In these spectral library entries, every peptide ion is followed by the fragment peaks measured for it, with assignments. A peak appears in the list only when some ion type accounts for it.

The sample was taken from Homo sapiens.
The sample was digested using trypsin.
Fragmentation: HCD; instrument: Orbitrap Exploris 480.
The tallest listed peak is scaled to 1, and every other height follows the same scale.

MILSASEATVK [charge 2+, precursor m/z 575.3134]
m/z:129.103 | height:0.10 | id:y_1-18; m/z:130.087 | height:0.04 | id:y_1-17; m/z:147.113 | height:0.07 | id:y_1; m/z:173.128 | height:0.04 | id:internal-LS-28; m/z:199.181 | height:0.03 | id:internal-IL-28; m/z:201.124 | height:0.05 | id:internal-LS; m/z:217.137 | height:1.00 | id:a_2; m/z:227.176 | height:0.03 | id:internal-IL; m/z:245.132 | height:0.31 | id:b_2; m/z:347.229 | height:0.06 | id:y_3;
m/z:418.266 | height:0.06 | id:y_4; m/z:547.310 | height:0.03 | id:y_5; m/z:634.342 | height:0.10 | id:y_6; m/z:705.379 | height:0.13 | id:y_7; m/z:792.411 | height:0.43 | id:y_8; m/z:887.486 | height:0.06 | id:y_9-18; m/z:905.495 | height:0.64 | id:y_9; m/z:1018.580 | height:0.06 | id:y_10
Confidence in the match: near certain

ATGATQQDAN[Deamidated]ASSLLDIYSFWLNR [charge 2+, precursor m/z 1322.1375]
m/z:120.081 | height:0.25 | id:imm. F; m/z:136.076 | height:0.17 | id:imm. Y; m/z:175.119 | height:0.43 | id:y_1; m/z:230.114 | height:0.38 | id:b_3; m/z:289.161 | height:0.21 | id:y_2; m/z:340.163 | height:0.26 | id:internal-TQQ-18; m/z:358.175 | height:0.18 | id:internal-TQQ; m/z:384.188 | height:0.19 | id:b_5-18; m/z:402.246 | height:0.39 | id:y_3; m/z:512.247 | height:0.22 | id:b_6-18;
m/z:530.253 | height:0.21 | id:b_6; m/z:588.326 | height:0.80 | id:y_4; m/z:658.315 | height:0.20 | id:b_7; m/z:735.394 | height:0.20 | id:y_5; m/z:773.342 | height:0.28 | id:b_8; m/z:822.425 | height:0.83 | id:y_6; m/z:985.490 | height:0.95 | id:y_7; m/z:1098.572 | height:0.70 | id:y_8; m/z:1213.603 | height:0.92 | id:y_9; m/z:1326.675 | height:0.68 | id:y_10;
m/z:1439.766 | height:0.36 | id:y_11; m/z:1526.797 | height:0.38 | id:y_12; m/z:1613.832 | height:1.00 | id:y_13; m/z:1684.861 | height:0.37 | id:y_14; m/z:1799.902 | height:0.89 | id:y_15; m/z:1870.917 | height:0.36 | id:y_16; m/z:1871.935 | height:0.47 | id:y_16 iso1; m/z:1985.966 | height:0.39 | id:y_17; m/z:1986.956 | height:0.60 | id:y_17 iso1; m/z:2096.980 | height:0.27 | id:y_18-17;
m/z:2114.033 | height:0.23 | id:y_18
Confidence in the match: near certain